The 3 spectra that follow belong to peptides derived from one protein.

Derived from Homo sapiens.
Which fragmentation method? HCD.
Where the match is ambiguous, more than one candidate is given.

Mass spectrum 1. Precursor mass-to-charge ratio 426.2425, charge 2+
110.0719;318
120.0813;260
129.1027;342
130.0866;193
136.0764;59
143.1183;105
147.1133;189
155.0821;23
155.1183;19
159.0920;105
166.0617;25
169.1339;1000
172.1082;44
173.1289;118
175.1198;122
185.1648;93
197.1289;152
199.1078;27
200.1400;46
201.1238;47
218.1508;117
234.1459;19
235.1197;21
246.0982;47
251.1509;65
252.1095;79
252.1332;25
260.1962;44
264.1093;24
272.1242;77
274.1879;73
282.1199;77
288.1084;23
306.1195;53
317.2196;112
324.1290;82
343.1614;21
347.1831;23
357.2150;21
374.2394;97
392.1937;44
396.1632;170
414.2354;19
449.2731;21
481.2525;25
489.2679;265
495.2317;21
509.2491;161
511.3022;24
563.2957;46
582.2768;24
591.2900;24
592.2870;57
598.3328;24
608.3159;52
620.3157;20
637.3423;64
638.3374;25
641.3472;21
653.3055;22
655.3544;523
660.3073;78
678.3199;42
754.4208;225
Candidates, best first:
1) PVGSHNLK (0.99)
Ion assignments:
ion	m/z
immonium H	110.0719
y1-18	129.1027
y1-17	130.0866
y1	147.1133
a2	169.1339
b2	197.1289
internal HN	252.1095
y2	260.1962
internal GSH-18	264.1093
internal GSH	282.1199
y3-17	357.2150
y3	374.2394
internal GSHN	396.1632
y4	511.3022
b6	592.2870
y5	598.3328
y6-18	637.3423
y6-17	638.3374
y6	655.3544
y7	754.4208

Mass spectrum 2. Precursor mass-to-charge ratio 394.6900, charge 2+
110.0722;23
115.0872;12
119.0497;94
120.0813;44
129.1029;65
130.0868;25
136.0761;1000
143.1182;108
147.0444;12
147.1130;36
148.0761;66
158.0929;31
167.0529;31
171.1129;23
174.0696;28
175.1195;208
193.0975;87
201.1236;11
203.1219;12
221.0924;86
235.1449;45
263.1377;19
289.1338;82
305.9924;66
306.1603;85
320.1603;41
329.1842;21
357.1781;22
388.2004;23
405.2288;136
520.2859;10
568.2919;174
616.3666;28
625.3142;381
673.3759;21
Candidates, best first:
1) YGYVMR (0.90)
Ion assignments:
ion	m/z
immonium Y	136.0761
y1-17	158.0929
y1	175.1195
a2	193.0975
b2	221.0924
internal YV-28	235.1449
internal YV	263.1377
y2-17	289.1338
y2	306.1603
internal GYV	320.1603
y3-17	388.2004
y3	405.2288
y4	568.2919
y5	625.3142

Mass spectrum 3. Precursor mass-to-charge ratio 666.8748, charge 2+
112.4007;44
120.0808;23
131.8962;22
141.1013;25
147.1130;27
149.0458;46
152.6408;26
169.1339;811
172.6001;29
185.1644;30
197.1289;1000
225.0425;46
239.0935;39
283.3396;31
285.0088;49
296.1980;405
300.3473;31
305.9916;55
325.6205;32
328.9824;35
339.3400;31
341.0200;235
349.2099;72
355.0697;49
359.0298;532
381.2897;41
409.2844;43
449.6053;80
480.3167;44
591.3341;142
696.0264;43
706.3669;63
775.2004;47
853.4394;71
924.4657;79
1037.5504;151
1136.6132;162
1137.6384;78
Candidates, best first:
1) PVVLAFDIETTK (0.99)
Ion assignments:
ion	m/z
immonium F	120.0808
y1	147.1130
a2	169.1339
b2	197.1289
b3	296.1980
y3	349.2099
a4	381.2897
b4	409.2844
b5	480.3167
y5	591.3341
y6	706.3669
y7	853.4394
y8	924.4657
y9	1037.5504
y10	1136.6132

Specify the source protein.
DNA polymerase epsilon catalytic subunit A (POLE, Q07864).